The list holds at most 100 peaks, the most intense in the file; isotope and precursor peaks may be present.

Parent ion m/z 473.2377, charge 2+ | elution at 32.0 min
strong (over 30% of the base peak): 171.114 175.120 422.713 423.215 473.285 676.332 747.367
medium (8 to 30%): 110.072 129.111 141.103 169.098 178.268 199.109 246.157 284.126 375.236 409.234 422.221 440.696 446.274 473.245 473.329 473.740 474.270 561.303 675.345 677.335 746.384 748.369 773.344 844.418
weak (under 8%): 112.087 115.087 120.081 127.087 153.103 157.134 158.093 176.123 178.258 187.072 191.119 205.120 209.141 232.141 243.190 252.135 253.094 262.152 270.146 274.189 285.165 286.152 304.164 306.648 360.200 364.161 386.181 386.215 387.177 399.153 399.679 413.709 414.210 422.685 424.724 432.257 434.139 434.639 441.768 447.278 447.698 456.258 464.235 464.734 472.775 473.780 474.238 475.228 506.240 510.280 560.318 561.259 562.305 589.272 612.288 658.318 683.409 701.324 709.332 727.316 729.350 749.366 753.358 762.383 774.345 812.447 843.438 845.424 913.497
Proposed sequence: TPADN[Deamidated]ATVR [99%]
Modifications: deamidation on N5
Precursor error: +4.8 ppm
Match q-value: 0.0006
Protein match: Thioredoxin peroxidase (RHE_CH01791, Q2K9A0)
Location: 123-131
Order not fixed by the main ion series: none
Annotated peaks: 175.12 (y1+), 274.19 (y2+), 375.24 (y3+), 446.27 (y4+), 561.30 (y5+), 676.33 (y6+), 747.37 (y7+), 844.42 (y8+), 422.71 (y8++), 199.11 (b2+), 270.15 (b3+), 158.09 (y1-NH3+), 658.32 (y6-H2O+), 729.35 (y7-H2O+), 413.71 (y8-H2O++), 252.14 (b3-H2O+), 171.11 (a2+), 464.24 (precursor-H2O++), 141.10 (internal PA-CO), 169.10 (internal PA), 187.07 (internal AD), 284.13 (internal PAD), 399.15 (internal PADN[Deamidated]), 112.09 (imm R-NH3), 176.12 (y1+ isotope), 414.21 (y8-H2O++ isotope), 423.22 (y8++ isotope), 447.28 (y4+ isotope), 464.73 (precursor-H2O++ isotope), 562.31 (y5+ isotope), 677.34 (y6+ isotope), 748.37 (y7+ isotope), 749.37 (y7+ 2nd isotope), 845.42 (y8+ isotope)

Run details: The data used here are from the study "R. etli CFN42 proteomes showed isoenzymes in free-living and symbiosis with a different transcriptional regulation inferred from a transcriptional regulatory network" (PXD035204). The biological material was derived from Rhizobium etli CFN 42. Recorded for this sample: strain: CFN42; material: bacteroids from root nodules; setting: symbiosis with Phaseolus vulgaris; time: 18 days post-inoculation. The proteins were cleaved with trypsin. Run on LTQ, fragmented with HCD.